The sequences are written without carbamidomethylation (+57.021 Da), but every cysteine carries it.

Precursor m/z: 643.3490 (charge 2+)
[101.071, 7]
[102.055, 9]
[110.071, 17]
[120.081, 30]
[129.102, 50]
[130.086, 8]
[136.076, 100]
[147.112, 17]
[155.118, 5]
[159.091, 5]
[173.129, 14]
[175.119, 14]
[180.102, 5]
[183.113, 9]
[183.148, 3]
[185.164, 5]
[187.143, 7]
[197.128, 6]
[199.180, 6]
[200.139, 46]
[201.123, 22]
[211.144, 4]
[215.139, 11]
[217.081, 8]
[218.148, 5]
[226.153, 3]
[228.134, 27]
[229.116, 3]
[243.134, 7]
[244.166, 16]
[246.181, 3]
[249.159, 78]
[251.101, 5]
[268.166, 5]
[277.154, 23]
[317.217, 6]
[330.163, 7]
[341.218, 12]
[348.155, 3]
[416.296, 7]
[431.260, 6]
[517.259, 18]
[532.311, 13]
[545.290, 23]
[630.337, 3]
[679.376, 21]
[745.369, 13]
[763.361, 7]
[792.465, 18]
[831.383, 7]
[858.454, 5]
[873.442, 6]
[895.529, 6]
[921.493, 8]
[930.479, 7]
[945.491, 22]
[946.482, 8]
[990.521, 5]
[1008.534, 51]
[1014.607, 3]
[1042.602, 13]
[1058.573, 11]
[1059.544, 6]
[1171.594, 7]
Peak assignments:
102.055  Imm-E
120.081  Imm-F
129.102  y1-H2O
130.086  y1-NH3
136.076  Imm-Y
147.112  y1
215.139  internal EL-CO
217.081  internal SE
243.134  internal EL
246.181  y2
249.159  a2
251.101  internal YS
277.154  b2
317.217  y3
330.163  internal SEL
431.260  y4
532.311  y5
679.376  y6
792.465  y7
921.493  y8
990.521  y9-H2O
1008.534  y9
1171.594  y10
Match: LYSELFTNAVK selected as M+1
How sure: 90%
PTMs: none
Explained intensity: 54%
Bond coverage: 10 of 10
Precursor neutral mass: 1284.683 Da (M+1 peak)
Probably co-isolated: NLLSLAEPSVDK (2+, m/z 643.35): b2 228.134, b3 341.218, y5 545.290, y7 745.369, y8 858.454, y9 945.491, y10 1058.573

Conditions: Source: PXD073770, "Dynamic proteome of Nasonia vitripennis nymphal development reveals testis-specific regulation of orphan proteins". The sample comes from Nasonia vitripennis. The protease here was trypsin. Mass spectrometer used: Q Exactive HF.